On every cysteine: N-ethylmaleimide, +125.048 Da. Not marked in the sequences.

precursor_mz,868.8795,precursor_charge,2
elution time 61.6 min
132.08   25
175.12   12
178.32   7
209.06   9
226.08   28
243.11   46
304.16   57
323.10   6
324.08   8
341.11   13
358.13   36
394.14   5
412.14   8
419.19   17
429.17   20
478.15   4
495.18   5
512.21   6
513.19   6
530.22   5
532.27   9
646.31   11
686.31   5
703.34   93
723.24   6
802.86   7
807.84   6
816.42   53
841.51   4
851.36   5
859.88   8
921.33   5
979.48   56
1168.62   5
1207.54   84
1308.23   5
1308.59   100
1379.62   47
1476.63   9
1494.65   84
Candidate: NQDATCYLGNLDER 0.99
Molecular formula: C71H109N21O28S; Calculated monoisotopic mass: 1735.7472 Da; Precursor mass error: -1.6 ppm; Explained intensity: 88%; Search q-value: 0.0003; Order taken from the database: N1-Q2
Peak identities: 175.12: y1+; 226.08: b2-NH3+; 243.11: b2+; 304.16: y2+; 341.11: b3-NH3+; 358.13: b3+; 412.14: b4-NH3+; 419.19: y3+; 429.17: b4+; 512.21: b5-H2O+; 513.19: b5-NH3+; 530.22: b5+; 532.27: y4+; 646.31: y5+; 686.31: y6-NH3+; 703.34: y6+; 816.42: y7+; 921.33: b7+; 979.48: y8+; 1207.54: y9+; 1308.59: y10+; 1379.62: y11+; 1476.63: y12-H2O+; 1494.65: y12+

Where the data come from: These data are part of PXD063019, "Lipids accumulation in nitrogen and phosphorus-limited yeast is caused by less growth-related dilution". Species listed for the study: Yarrowia lipolytica and Rhodotorula toruloides. The sample: strain: IFO0880; material: cells; method: label-free data-dependent acquisition, Orbitrap Fusion Lumos. Protease: trypsin. Fragment ions were generated by HCD.